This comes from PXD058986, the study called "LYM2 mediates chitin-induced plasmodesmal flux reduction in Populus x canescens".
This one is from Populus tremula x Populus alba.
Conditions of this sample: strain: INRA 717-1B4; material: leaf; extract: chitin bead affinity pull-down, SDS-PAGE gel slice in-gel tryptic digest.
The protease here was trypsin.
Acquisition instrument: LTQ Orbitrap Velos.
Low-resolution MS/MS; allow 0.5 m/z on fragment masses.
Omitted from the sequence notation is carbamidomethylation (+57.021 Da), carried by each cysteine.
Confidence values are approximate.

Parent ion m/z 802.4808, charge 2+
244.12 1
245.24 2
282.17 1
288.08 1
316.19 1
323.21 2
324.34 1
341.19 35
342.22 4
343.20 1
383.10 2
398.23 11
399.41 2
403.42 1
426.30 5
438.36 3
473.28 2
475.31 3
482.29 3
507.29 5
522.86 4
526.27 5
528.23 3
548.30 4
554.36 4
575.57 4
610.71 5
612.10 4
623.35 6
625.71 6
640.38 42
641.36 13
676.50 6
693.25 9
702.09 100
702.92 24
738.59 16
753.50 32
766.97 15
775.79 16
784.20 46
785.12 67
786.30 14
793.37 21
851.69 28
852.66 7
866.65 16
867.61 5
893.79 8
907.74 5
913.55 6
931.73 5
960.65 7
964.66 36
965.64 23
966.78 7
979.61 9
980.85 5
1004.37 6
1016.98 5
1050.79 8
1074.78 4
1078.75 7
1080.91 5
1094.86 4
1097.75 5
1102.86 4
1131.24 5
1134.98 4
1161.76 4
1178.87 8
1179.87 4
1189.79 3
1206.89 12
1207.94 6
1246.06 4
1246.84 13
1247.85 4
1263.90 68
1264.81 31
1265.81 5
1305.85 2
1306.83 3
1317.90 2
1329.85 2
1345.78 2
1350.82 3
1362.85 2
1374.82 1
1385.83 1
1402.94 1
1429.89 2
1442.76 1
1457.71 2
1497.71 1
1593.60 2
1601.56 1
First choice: ALAAVQALLLNQGPPK, probability 0.50; AIAAVQALLLNQGPPK, probability 0.50
I/L variants: identical fragment masses.
Measured neutral mass: 1602.947 Da
Peaks accounted for (best match):
| m/z | ion |
|---|---|
| 1263.90 | b13 |
| 640.38 | y6 |
| 964.66 | b10 |
| 341.19 | y3 |
| 753.50 | y7 |
| 1264.81 | b13+i |
| 851.69 | b9 |
| 965.64 | b10+i |
| 793.37 | precursor-H2O^2 |
| 738.59 | b8 |
| 866.65 | y8 |
| 766.97 | y15^2 |
| 1246.84 | b13-NH3 |
| 641.36 | y6+i |
| 1206.89 | b12 |
| 398.23 | y4 |
| 979.61 | y9 |
| 1050.79 | y10 |
| 1078.75 | b11 |
| 852.66 | b9+i |
| 1207.94 | b12+i |
| 623.35 | y6-NH3 |
| 426.30 | b5 |
| 867.61 | y8+i |
| 1247.85 | b13-NH3+i |
| 1161.76 | y11-NH3 |
| 554.36 | b6 |
| 1189.79 | b12-NH3 |
| 399.41 | y4+i |